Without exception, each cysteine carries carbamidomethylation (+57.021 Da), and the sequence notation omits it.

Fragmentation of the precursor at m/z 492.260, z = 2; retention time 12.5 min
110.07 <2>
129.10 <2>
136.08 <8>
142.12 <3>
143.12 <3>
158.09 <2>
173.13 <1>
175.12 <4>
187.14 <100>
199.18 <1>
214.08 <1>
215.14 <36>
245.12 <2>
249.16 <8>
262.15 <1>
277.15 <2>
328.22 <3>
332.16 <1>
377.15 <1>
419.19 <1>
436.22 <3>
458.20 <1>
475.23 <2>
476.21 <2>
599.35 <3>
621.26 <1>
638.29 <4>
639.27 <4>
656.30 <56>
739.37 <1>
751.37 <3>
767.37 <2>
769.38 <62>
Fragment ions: 136.08 imm(Y), 158.09 y(1)-NH3, 175.12 y(1), 187.14 a(2), 215.14 b(2), 245.12 y(2)-NH3, 249.16 int. IY-CO, 262.15 y(2), 277.15 int. IY, 328.22 b(3), 332.16 y(3)-NH3, 419.19 y(4)-NH3, 436.22 y(4), 475.23 y(5)-H2O, 476.21 y(5)-NH3, 638.29 y(6)-H2O, 639.27 y(6)-NH3, 656.30 y(6), 751.37 y(7)-H2O, 769.38 y(7)
What it could be:
1. TIIYGSSSR	99%
Modified residues: none
Molecular formula: C42H70N12O15
Bond coverage: 5 of 8
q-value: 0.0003

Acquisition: Protein digestion was performed with trypsin. Instrument of acquisition: Q Exactive.